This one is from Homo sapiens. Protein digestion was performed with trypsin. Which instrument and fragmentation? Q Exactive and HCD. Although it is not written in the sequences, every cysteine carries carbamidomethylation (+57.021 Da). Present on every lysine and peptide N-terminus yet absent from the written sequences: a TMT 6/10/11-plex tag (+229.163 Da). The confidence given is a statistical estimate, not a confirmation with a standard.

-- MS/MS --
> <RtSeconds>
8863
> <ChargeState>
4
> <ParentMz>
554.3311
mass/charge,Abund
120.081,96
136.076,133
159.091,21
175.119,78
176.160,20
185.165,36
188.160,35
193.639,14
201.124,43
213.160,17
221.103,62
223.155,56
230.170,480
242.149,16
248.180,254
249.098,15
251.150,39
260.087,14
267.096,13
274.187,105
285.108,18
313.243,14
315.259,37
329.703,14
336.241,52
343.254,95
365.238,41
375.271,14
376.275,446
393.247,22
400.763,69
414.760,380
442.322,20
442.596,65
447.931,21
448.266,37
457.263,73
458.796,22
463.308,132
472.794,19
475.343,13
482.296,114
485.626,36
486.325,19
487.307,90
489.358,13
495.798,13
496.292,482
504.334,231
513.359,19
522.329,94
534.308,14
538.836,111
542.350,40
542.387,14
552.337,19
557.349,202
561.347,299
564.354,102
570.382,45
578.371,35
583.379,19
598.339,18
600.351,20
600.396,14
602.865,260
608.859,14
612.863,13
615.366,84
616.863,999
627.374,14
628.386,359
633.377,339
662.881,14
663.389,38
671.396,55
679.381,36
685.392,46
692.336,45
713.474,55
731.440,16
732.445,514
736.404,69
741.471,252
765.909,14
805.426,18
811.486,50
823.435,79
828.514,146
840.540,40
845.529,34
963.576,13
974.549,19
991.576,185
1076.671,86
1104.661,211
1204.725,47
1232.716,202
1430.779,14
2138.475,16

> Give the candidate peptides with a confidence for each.
RITVEYLQHIVEQK
Probability: 99%

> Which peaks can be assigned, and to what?
b8++ at 616.86, y4 at 732.45, b6++ at 496.29, cleaved tag at 230.17, y1 at 376.28, b5++ at 414.76, y3 at 633.38, y2 at 504.33, b7 at 1104.66, b8 at 1232.72, b6 at 991.58, b5 at 828.51, imm(Y) at 136.08, y2-NH3 at 487.31, a7 at 1076.67, y3-H2O at 615.37, b9+++ at 457.26, internal-HI-CO at 223.16, b5-NH3 at 811.49, a8 at 1204.73, b9++ at 685.39, internal-TV at 201.12, internal-HI at 251.15, internal-IV-CO at 185.17, y5 at 845.53, y2-H2O at 486.33, b6-NH3 at 974.55, b3-NH3 at 583.38, internal-IV at 213.16, internal-LQ at 242.15, b1++ at 193.64, a6 at 963.58

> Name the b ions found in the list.
b1, b5, b6, b7, b8 and b9.

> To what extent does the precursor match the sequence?
+0.7 ppm, based on a calculated m/z of 554.3307.